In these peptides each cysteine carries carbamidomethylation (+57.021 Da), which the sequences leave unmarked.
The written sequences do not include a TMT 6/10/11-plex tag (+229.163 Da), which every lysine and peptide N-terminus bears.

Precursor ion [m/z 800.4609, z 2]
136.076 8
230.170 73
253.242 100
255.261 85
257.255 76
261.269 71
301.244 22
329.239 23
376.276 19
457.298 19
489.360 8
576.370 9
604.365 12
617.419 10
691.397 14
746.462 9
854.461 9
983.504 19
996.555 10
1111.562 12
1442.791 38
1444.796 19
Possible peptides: {"VQFSYEQLK": "99%"}
PTMs: only the fixed ones; Elemental formula: C69[13C]8H120N14[15N]2O20; Calculated mass: 1598.9074 Da; Precursor mass error: -0.1 ppm; Precursor neutral mass: 1598.907 Da; Stretches of unproven order: none
Fragment assignments: 376.276 is y1 +K, 489.360 is y2 +L, 617.419 is y3 +Q, 746.462 is y4 +E, 996.555 is y6 +SY, 329.239 is b1 +V, 457.298 is b2 +Q, 604.365 is b3 +F, 691.397 is b4 +S, 854.461 is b5 +Y, 983.504 is b6 +E, 1111.562 is b7 +Q, 301.244 is a1, 576.370 is a3, 136.076 is Imm-Y, 230.170 is whole tag

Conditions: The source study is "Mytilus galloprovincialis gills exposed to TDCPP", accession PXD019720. The biological material was derived from Mytilus galloprovincialis. Proteins were cut into peptides with trypsin. Which instrument? LTQ Orbitrap Elite.